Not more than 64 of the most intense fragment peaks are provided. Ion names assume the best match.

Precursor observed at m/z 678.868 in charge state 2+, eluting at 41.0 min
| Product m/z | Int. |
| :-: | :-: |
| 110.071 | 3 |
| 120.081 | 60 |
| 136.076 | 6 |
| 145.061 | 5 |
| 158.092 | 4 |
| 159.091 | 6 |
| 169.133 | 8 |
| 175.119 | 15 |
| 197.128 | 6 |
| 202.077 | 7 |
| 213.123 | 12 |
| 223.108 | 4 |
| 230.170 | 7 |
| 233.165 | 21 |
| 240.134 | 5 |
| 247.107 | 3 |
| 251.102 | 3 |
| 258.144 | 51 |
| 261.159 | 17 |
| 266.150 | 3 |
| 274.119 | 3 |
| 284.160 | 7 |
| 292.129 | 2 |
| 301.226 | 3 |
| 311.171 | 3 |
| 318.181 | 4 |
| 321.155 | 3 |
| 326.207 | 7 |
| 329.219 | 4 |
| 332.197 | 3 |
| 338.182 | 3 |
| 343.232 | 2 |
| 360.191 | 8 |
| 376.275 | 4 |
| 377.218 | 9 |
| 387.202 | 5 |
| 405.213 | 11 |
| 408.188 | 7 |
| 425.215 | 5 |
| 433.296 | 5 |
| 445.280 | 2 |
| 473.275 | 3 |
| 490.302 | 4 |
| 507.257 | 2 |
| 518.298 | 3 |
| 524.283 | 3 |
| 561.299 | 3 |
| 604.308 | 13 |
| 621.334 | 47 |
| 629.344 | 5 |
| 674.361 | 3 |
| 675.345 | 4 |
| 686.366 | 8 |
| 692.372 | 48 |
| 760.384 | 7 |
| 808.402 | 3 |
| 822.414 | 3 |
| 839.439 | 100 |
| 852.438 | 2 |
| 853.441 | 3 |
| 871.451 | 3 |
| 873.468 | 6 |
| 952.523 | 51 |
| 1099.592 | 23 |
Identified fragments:
175.119 → y1
338.182 → y2
425.215 → y3
524.283 → y4
621.334 → y5
692.372 → y6
839.439 → y7
952.523 → y8
1099.592 → y9
145.061 → b2
258.144 → b3
405.213 → b4
518.298 → b5
158.092 → y1-NH3
321.155 → y2-NH3
408.188 → y3-NH3
507.257 → y4-NH3
604.308 → y5-NH3
674.361 → y6-H2O
675.345 → y6-NH3
822.414 → y7-NH3
240.134 → b3-H2O
387.202 → b4-H2O
377.218 → a4
490.302 → a5
169.133 → internal-PV-CO
197.128 → internal-PV
223.108 → internal-SY-CO
233.165 → internal-LF-CO
251.102 → internal-SY
261.159 → internal-LF
266.150 → internal-PVS-H2O
284.160 → internal-PVS
318.181 → internal-GLF
332.197 → internal-LFA
120.081 → imm. F
136.076 → imm. Y
Assignment: SGLFLFAPVSYR [0.99]
Modified residues: none
Chemical formula: C66H97N15O16
Theoretical neutral mass: 1355.7238 Da
Cleavages seen: 10 of 11
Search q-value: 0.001
Neutral mass: 1355.721 Da
Order not fixed by the main ion series: S1-G2

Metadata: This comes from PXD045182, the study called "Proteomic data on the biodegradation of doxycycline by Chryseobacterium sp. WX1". In terms of species, the sample is from Chryseobacterium sp. P567. Experimental condition: strain: WX1; material: cells; time: 24 h; medium: doxycycline degradation medium. The protease here was trypsin. The spectra come from Orbitrap Exploris 480, and fragmentation was by HCD.